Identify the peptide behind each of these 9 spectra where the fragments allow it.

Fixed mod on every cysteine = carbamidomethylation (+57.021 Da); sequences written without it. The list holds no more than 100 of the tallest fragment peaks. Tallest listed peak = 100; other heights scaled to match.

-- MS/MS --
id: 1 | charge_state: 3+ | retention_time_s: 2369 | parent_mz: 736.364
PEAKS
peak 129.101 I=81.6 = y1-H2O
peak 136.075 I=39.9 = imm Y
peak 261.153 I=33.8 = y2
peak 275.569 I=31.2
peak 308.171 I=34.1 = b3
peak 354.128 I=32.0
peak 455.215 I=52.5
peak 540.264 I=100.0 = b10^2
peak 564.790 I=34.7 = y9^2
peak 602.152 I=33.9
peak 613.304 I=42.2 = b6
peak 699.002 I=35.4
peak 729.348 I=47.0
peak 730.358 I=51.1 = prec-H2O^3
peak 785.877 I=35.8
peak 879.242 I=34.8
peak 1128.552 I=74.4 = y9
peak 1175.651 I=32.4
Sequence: IGHGTFLHTDPYTEYLTNK
How sure: tentative
Precursor neutral mass: 2206.070 Da

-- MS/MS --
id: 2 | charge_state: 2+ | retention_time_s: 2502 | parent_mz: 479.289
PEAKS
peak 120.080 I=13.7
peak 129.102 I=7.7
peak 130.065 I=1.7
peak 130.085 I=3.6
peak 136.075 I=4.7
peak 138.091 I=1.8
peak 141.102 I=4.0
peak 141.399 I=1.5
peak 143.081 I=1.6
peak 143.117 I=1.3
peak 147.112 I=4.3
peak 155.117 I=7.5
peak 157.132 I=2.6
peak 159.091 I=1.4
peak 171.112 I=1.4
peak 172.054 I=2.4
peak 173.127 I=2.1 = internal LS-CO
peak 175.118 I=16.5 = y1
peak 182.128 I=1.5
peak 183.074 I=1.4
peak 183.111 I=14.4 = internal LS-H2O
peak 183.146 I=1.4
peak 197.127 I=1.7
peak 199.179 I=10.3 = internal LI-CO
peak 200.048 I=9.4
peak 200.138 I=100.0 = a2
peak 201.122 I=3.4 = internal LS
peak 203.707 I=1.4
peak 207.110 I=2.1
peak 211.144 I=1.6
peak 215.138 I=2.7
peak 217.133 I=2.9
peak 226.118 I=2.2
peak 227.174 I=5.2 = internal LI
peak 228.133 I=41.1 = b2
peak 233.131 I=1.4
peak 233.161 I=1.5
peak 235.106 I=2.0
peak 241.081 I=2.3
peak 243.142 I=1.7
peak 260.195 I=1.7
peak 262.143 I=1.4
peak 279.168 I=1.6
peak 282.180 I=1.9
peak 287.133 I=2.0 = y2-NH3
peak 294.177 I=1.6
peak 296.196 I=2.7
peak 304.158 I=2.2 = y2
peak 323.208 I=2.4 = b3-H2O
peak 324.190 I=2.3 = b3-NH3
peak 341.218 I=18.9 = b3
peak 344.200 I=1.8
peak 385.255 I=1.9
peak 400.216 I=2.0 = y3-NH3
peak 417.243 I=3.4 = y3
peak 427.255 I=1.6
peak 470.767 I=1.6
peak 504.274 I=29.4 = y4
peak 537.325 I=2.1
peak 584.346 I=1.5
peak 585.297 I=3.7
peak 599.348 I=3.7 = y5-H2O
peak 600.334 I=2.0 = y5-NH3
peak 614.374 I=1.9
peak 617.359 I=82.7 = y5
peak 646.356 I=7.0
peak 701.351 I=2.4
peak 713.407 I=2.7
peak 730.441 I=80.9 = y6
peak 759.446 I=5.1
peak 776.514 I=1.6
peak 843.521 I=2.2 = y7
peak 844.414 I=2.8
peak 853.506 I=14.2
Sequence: NLILSIER
How sure: confident
Monoisotopic mass: 956.5655 Da | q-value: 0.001 | Taxon: Caenorhabditis elegans | Precursor neutral mass: 956.563 Da

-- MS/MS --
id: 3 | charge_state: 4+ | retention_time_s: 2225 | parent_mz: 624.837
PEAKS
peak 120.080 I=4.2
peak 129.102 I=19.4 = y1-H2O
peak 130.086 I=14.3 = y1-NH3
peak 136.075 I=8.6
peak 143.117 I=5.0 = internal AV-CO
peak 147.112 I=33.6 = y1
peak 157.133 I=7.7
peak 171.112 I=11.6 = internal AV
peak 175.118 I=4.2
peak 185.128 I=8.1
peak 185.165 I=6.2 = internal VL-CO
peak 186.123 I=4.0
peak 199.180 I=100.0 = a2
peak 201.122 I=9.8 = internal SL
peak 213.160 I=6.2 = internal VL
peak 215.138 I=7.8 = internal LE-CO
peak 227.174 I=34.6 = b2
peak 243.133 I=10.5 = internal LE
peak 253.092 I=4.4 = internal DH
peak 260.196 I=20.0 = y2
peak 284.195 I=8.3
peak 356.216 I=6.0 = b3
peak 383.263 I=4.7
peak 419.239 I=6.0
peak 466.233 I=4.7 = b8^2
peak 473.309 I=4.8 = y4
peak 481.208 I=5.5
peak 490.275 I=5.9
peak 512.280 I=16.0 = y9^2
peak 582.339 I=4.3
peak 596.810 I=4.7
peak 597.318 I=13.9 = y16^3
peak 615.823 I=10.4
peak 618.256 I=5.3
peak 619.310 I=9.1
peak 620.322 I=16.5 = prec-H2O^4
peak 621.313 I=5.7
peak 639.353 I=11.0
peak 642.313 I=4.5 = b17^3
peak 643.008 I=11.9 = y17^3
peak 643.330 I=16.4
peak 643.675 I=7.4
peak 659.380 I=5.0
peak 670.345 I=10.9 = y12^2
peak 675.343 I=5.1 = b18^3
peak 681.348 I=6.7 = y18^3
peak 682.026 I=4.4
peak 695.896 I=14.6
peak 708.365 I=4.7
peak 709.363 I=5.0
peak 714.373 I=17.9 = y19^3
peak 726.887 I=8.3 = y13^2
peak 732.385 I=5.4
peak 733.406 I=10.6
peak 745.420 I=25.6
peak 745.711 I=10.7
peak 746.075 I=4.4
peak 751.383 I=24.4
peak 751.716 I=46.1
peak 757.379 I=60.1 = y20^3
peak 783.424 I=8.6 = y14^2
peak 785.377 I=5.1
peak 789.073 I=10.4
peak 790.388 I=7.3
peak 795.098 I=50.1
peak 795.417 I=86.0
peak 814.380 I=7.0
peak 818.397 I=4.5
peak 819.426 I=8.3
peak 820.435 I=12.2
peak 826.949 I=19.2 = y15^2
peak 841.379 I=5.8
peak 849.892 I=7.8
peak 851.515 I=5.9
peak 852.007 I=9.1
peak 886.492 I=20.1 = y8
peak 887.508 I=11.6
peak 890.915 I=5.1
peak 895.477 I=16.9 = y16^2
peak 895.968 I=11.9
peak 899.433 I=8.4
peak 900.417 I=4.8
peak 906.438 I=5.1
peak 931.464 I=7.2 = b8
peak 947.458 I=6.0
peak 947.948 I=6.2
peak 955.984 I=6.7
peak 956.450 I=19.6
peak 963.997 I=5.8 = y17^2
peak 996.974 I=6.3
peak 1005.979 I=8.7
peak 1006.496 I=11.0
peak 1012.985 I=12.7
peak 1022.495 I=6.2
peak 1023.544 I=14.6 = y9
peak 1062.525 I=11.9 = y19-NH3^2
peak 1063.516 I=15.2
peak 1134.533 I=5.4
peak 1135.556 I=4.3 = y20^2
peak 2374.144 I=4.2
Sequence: ILEVDHHSLINTTHENAVNVLK
How sure: confident
Monoisotopic mass: 2495.3132 Da | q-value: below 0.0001 | Taxon: Caenorhabditis elegans | Precursor neutral mass: 2495.319 Da

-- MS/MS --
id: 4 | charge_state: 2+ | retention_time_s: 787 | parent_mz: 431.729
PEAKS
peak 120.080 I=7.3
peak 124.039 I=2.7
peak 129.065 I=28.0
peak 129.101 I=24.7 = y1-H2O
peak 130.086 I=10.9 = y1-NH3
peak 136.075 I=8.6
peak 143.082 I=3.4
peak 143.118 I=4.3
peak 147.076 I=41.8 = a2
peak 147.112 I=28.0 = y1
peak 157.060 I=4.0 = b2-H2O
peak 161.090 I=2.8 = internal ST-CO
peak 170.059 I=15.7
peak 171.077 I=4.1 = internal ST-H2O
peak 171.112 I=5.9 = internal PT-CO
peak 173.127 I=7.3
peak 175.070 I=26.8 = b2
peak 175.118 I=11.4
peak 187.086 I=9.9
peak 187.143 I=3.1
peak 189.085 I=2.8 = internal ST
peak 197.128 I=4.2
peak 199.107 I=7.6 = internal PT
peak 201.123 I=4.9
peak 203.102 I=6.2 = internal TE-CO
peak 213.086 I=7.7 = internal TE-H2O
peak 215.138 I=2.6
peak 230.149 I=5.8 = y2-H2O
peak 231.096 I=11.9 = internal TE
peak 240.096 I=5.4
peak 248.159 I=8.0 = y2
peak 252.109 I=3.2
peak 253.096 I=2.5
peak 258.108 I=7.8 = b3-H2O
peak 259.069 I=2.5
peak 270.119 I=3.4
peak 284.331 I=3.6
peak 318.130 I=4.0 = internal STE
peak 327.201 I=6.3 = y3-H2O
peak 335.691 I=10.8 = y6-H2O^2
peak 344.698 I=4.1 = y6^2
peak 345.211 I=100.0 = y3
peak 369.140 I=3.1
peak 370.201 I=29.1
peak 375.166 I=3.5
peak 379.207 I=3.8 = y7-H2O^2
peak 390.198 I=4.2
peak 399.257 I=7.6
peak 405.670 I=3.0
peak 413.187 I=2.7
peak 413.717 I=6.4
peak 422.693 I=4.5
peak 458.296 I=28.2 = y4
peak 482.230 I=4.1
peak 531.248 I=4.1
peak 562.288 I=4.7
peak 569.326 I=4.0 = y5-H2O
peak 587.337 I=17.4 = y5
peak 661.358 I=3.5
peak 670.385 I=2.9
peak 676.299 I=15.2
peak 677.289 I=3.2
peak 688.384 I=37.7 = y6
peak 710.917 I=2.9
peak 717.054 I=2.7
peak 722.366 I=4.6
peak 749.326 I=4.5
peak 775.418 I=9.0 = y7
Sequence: SSTEIPTK
How sure: confident
Monoisotopic mass: 861.4444 Da | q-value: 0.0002 | Taxon: Caenorhabditis elegans | Precursor neutral mass: 861.443 Da

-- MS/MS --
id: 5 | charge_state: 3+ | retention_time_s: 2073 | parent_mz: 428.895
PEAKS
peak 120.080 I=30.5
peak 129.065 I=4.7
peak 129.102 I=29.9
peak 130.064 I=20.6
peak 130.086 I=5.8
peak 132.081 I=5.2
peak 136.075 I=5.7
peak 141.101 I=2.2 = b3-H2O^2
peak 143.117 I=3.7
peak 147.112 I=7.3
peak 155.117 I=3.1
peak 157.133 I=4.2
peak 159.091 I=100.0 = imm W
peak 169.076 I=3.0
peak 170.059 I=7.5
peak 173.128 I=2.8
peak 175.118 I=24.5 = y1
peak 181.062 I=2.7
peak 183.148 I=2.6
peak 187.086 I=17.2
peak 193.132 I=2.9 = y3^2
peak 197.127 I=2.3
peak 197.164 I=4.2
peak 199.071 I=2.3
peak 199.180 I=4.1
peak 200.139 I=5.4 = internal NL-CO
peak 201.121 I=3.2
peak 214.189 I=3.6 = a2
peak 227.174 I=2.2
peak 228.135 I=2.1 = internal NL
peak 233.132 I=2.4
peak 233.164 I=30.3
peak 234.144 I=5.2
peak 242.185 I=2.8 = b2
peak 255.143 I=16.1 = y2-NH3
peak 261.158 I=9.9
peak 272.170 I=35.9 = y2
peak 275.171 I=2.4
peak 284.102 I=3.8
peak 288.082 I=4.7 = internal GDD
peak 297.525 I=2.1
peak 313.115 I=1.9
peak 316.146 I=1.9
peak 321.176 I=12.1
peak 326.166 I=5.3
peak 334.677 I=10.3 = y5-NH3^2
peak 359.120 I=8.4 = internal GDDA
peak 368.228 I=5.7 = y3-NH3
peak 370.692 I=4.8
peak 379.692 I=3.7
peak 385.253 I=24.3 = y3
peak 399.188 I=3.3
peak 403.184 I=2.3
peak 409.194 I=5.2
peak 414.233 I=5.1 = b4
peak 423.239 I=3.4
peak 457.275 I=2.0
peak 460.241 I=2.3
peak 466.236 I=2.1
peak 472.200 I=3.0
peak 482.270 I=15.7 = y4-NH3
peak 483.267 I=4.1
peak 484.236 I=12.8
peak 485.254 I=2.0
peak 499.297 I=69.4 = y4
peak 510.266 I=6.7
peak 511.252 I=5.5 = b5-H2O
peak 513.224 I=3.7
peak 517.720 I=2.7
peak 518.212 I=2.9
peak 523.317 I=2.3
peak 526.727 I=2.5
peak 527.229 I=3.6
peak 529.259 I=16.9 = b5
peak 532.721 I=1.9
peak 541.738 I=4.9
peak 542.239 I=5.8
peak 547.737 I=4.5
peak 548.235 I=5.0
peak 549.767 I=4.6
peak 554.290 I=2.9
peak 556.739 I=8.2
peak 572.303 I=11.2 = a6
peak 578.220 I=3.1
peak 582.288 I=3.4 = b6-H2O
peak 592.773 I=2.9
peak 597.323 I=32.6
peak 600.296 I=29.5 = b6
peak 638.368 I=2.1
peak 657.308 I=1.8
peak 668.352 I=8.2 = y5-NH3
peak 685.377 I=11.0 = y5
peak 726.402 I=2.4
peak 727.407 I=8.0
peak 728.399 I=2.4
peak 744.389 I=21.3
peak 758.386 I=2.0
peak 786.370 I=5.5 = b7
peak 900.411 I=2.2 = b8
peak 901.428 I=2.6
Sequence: KIGDDAWNLPR
How sure: confident
Monoisotopic mass: 1283.6622 Da | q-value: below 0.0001 | Taxon: Caenorhabditis elegans | Precursor neutral mass: 1283.663 Da

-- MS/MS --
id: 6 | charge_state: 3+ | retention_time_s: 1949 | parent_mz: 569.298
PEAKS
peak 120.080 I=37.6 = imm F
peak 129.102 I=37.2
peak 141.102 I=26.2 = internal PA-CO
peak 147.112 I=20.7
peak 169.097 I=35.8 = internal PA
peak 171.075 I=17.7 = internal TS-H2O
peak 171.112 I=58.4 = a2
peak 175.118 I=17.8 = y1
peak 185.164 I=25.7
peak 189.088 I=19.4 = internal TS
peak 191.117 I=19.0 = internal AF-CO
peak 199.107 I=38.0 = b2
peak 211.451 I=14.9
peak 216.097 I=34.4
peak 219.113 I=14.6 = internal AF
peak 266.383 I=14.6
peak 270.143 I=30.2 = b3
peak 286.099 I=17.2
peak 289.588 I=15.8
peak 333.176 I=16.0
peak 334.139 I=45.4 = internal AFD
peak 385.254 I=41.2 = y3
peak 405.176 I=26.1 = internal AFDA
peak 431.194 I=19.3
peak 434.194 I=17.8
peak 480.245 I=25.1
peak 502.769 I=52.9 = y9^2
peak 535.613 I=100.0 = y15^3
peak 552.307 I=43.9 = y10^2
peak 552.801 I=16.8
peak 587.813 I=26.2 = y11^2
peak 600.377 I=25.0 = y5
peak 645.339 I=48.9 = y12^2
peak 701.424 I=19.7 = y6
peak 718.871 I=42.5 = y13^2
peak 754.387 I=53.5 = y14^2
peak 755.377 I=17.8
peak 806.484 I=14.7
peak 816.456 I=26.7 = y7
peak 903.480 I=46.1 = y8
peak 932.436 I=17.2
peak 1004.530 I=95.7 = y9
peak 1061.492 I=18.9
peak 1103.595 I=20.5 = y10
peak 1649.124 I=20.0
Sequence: TPAFDAVTSDTSKPLR
How sure: confident
Monoisotopic mass: 1704.8683 Da | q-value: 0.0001 | Taxon: Caenorhabditis elegans | Precursor neutral mass: 1704.872 Da

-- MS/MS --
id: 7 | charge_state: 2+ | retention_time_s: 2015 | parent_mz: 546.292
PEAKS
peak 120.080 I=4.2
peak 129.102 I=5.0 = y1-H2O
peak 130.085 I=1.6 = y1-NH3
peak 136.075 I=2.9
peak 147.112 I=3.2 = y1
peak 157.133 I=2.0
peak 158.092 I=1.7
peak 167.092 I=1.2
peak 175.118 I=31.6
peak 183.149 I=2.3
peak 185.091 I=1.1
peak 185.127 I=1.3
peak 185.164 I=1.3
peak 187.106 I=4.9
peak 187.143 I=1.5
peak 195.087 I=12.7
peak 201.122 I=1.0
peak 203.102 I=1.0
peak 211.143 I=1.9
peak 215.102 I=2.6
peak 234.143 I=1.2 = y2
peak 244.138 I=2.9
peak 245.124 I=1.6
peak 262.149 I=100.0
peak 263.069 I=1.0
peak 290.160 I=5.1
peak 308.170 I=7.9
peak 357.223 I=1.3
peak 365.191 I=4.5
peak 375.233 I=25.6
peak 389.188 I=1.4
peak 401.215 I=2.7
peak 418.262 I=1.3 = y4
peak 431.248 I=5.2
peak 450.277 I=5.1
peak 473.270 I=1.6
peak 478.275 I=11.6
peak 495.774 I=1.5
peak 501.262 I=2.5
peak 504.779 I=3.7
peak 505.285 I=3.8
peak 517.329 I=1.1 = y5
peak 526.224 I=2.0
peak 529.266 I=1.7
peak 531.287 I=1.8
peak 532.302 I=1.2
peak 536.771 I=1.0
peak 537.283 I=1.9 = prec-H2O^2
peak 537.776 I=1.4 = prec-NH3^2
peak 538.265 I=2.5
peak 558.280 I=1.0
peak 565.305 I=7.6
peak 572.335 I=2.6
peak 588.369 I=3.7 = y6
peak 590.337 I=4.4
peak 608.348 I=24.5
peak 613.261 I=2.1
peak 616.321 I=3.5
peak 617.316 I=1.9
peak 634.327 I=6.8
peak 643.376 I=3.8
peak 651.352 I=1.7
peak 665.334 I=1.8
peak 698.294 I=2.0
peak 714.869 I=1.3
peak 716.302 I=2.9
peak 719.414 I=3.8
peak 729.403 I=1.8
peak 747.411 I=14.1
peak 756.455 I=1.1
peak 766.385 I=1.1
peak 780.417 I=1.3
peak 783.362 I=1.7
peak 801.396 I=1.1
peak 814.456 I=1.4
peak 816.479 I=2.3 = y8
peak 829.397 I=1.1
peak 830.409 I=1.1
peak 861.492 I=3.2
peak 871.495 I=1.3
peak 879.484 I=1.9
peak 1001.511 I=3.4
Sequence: GAM(ox)DIAVALSK
How sure: fairly confident
Monoisotopic mass: 1090.5692 Da | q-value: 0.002 | Taxon: Caenorhabditis elegans | Precursor neutral mass: 1090.569 Da

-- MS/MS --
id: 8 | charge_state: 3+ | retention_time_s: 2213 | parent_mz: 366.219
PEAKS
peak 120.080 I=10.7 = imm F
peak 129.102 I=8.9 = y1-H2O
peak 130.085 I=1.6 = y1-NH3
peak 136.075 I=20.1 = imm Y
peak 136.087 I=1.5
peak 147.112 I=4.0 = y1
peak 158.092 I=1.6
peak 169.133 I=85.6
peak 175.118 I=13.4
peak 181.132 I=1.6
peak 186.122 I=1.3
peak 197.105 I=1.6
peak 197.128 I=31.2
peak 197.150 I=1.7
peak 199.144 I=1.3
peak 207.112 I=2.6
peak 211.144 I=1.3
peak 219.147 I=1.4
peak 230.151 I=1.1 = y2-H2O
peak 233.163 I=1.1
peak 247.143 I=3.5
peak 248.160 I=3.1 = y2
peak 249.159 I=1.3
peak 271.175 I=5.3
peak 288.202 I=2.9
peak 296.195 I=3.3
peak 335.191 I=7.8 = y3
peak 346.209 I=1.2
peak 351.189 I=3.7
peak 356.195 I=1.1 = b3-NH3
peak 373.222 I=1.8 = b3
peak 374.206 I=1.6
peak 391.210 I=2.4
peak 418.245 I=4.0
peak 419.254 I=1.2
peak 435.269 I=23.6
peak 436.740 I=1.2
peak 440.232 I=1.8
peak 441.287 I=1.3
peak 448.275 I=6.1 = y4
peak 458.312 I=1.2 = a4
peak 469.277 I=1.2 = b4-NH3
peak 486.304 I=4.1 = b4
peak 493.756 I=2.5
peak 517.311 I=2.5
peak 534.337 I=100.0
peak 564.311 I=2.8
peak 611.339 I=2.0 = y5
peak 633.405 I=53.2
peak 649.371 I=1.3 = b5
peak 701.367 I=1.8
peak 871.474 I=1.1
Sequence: KFPLYLSTK
How sure: fairly confident
Monoisotopic mass: 1095.6328 Da | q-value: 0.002 | Taxon: Caenorhabditis elegans | Precursor neutral mass: 1095.635 Da

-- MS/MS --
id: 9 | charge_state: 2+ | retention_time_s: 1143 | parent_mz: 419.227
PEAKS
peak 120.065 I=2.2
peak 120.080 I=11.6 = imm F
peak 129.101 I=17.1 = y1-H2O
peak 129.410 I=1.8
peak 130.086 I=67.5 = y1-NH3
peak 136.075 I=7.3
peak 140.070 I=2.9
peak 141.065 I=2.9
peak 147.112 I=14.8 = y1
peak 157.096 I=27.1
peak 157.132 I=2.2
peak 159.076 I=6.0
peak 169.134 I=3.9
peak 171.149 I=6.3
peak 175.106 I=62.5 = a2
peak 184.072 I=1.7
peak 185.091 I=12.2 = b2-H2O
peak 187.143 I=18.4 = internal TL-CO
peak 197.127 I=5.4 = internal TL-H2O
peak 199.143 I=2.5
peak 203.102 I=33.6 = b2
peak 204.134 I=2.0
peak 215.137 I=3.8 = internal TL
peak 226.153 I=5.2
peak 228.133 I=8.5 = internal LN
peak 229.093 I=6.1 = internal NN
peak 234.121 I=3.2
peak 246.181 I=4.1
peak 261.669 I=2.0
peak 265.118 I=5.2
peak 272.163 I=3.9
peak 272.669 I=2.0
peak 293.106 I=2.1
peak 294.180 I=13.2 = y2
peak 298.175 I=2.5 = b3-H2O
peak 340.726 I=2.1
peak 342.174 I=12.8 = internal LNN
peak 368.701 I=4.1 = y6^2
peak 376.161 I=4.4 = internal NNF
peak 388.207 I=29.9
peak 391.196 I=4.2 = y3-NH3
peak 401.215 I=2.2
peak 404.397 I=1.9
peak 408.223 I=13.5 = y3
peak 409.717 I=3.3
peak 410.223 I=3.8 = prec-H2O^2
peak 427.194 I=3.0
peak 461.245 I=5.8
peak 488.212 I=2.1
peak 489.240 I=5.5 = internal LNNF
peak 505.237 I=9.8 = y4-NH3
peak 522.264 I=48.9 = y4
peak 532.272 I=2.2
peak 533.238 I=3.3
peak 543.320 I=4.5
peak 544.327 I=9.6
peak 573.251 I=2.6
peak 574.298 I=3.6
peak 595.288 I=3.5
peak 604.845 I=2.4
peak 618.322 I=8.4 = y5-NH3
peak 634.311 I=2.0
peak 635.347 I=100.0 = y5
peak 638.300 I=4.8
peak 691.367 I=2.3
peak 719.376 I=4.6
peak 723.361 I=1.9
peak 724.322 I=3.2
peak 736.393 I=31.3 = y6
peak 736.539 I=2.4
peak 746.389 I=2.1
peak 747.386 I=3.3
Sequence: TTLNNFK
How sure: confident
Monoisotopic mass: 836.4392 Da | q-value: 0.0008 | Taxon: Caenorhabditis elegans | Precursor neutral mass: 836.439 Da

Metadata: Sample organism: Caenorhabditis elegans. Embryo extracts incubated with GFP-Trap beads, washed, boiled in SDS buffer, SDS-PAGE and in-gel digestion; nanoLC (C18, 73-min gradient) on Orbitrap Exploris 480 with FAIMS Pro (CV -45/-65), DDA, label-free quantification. The sample: material: embryos; treatment: heat stress (26 °C); extract: GFP-Trap immunoprecipitation. Protease used: trypsin. MS instrument: Orbitrap Exploris 480 | fragmentation: HCD.